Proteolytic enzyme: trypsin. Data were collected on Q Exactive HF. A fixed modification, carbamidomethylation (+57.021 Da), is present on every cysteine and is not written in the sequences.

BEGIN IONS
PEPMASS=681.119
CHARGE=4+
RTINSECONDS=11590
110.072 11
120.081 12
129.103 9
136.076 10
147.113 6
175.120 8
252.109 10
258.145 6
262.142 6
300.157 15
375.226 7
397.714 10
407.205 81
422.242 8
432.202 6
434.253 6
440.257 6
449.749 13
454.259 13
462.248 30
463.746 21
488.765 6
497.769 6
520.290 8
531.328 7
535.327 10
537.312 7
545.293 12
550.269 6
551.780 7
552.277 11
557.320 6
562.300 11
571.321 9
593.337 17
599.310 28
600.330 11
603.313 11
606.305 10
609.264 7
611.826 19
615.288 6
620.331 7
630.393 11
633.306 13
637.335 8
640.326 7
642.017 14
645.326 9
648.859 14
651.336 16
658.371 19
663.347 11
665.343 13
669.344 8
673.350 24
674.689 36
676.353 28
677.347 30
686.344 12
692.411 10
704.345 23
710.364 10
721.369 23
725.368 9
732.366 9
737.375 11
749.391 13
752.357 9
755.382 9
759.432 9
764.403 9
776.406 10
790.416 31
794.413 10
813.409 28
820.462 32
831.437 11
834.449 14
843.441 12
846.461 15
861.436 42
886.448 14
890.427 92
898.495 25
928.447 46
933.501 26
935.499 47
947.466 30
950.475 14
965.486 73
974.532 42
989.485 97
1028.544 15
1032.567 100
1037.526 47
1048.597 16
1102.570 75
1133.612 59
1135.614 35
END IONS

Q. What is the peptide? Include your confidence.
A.
#1 HNPLHVDILGQAGVHTPETGLLFQK [99%]

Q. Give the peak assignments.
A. y9 at 1032.567 | b7++ at 407.205 | y10 at 1133.612 | b20++ at 1037.526 | b4 at 462.248 | b7 at 813.409 | b5 at 599.310 | y17++ at 898.495 | b8++ at 463.746 | b5++ at 300.157 | F immonium at 120.081 | PLHVD internal at 562.300 | H immonium at 110.072 | y4 at 535.327 | b2 at 252.109 | y1-H2O at 129.103 | b9++ at 520.290 | y3 at 422.242 | y1 at 147.113 | a4 at 434.253 | y2-NH3 at 258.145

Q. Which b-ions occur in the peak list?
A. b2, b4, b5, b7, b8, b9 and b20.

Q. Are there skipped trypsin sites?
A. No missed cleavages.

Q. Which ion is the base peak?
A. m/z 1032.567 is identified as y9, representing the last 9 residues (PETGLLFQK), charge 1+.